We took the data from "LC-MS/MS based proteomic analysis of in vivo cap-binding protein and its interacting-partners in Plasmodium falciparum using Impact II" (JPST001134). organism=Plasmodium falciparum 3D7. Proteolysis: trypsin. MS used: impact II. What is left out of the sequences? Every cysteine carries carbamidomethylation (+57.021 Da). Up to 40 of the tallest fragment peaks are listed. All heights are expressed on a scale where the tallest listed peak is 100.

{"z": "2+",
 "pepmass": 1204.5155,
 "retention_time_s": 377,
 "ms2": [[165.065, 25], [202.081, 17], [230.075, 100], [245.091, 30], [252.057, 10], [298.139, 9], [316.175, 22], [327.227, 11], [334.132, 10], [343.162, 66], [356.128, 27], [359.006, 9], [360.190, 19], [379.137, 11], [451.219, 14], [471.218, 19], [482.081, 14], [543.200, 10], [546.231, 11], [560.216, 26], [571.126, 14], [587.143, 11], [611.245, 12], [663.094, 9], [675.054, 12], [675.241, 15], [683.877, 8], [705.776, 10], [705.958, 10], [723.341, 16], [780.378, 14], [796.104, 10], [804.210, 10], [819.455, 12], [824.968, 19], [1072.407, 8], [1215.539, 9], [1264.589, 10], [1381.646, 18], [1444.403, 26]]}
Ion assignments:
a2 202.08
b2 230.08
b3 343.16
b4 471.22
PM[+15.9949]WE internal 560.22
PM[+15.9949]WED internal 675.24
y5 723.34
y6 780.38
Peptide: DNIQPM[+15.9949]WEDPANSGGGHFEYK - 85%
Modified residues: oxidation on M6
Elemental formula: C105H146N28O36S
Bonds covered: 5 of 20
Protein match: Eukaryotic translation initiation factor 4E (PF3D7_0315100, O97266)
Position in protein: 109-129
Organism: Plasmodium falciparum
Neutral mass: 2407.016 Da